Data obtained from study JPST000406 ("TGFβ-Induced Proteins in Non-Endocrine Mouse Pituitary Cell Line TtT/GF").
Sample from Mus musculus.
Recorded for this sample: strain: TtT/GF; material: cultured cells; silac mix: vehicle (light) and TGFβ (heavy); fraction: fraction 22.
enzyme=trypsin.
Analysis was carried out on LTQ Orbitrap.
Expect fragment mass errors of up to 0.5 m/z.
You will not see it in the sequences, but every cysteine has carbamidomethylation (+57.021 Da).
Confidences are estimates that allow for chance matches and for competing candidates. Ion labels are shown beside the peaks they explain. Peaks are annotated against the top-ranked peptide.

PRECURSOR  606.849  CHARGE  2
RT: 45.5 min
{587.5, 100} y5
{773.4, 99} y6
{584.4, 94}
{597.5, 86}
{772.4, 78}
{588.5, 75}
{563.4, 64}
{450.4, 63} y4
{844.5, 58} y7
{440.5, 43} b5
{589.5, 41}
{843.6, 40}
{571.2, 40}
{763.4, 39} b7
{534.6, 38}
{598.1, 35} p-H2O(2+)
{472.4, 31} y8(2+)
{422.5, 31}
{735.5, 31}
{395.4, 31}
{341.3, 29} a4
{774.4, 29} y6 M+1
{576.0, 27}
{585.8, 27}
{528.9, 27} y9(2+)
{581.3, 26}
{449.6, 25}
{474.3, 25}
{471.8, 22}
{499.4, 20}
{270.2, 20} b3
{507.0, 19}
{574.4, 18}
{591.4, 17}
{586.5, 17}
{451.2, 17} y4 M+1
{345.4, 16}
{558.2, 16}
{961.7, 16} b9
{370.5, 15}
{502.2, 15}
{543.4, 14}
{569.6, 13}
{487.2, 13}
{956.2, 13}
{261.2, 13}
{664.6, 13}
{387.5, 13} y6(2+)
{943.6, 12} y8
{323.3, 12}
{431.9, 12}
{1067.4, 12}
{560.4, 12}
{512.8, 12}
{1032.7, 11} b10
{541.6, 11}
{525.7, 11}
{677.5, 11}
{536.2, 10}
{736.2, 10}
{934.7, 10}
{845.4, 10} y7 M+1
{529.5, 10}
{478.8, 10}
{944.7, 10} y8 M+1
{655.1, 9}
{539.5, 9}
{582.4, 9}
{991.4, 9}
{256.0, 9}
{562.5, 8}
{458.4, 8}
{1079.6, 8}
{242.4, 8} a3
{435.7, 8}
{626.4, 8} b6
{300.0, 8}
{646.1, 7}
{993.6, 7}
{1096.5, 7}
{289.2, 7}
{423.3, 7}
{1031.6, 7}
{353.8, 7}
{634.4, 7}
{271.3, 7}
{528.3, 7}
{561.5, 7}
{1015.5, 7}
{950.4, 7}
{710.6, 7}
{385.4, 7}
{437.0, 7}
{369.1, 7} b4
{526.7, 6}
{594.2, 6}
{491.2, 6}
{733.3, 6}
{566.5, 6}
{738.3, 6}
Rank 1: VGIVAWHPTAR[Label:13C(6)] - very high
Modified residues: a heavy SILAC label on R11
Chemical formula: C50[13C]6H87N17O13
Theoretical neutral mass: 1211.6871 Da
Bonds covered: 8 of 10
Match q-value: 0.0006
Order not shown by the fragments: V1-G2, P8-T9